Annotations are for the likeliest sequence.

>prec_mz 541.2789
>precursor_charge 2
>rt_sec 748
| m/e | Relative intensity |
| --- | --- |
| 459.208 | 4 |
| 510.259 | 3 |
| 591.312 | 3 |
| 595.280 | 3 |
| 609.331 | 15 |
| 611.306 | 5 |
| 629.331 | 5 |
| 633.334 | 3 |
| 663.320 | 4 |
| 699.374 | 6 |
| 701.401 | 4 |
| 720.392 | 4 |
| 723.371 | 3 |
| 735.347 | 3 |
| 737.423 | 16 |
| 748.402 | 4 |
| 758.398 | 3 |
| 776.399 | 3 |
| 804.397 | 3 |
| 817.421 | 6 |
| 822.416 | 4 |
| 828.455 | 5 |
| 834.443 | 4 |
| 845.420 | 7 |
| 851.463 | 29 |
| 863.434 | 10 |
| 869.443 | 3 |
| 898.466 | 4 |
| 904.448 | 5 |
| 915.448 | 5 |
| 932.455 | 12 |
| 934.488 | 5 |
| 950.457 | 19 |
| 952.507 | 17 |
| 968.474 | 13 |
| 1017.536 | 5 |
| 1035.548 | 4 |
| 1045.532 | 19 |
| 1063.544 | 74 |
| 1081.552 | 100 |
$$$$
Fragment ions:
* 591.312 = y5-H2O
* 609.331 = y5
* 629.331 = b5
* 720.392 = y6-NH3
* 737.423 = y6
* 748.402 = a6
* 758.398 = b6-H2O
* 776.399 = b6
* 834.443 = y7-NH3
* 845.420 = b7-H2O
* 851.463 = y7
* 863.434 = b7
* 932.455 = b8-H2O
* 934.488 = y8-H2O
* 950.457 = b8
* 952.507 = y8
* 1081.552 = parent
Suggested sequence: ETNKRFSSL 0.99
Mods: none; Formula: C46H76N14O16; Precursor error: -12.1 ppm; Bonds covered: 8 of 8; Organism: Homo sapiens; Stretches of unproven order: none

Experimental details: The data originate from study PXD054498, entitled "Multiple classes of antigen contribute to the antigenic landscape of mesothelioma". Taxon: Homo sapiens. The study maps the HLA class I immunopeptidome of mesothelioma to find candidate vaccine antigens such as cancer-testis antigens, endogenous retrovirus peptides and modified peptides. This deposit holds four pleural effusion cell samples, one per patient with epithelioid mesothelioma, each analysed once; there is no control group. Proteolytic digestion was not part of the sample preparation. Source instrument: Bruker Daltonics timsTOF series.